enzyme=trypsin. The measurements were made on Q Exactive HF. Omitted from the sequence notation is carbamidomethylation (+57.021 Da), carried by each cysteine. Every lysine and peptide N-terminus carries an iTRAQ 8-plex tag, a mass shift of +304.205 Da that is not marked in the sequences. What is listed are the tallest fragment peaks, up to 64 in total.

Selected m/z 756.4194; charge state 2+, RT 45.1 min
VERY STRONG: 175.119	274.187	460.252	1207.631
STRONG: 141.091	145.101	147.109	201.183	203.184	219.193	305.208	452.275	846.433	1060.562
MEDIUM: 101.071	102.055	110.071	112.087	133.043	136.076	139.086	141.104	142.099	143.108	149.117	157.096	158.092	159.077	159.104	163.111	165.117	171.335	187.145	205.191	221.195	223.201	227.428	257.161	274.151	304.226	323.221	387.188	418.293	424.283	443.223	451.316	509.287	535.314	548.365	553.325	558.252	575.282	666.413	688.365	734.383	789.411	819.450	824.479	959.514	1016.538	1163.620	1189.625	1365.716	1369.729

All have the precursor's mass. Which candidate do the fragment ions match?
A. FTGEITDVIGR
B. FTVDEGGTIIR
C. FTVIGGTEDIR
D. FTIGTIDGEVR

D. b and y ion matches: 5 for A, 5 for B, 5 for C and 12 for D.

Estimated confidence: 99%
Peak labels:
| m/z | ion |
|---|---|
| 102.055 | Imm-E |
| 112.087 | Imm-R-NH3 |
| 158.092 | y1-NH3+ |
| 159.077 | internal GT |
| 175.119 | y1+ |
| 257.161 | y2-NH3+ |
| 274.187 | y2+ |
| 387.188 | internal GTID |
| 424.283 | a1+ |
| 443.223 | y4-NH3+ |
| 460.252 | y4+ |
| 535.314 | b2-H2O+ |
| 553.325 | b2+ |
| 558.252 | y5-NH3+ |
| 575.282 | y5+ |
| 666.413 | b3+ |
| 688.365 | y6+ |
| 789.411 | y7+ |
| 824.479 | b5+ |
| 846.433 | y8+ |
| 959.514 | y9+ |
| 1060.562 | y10+ |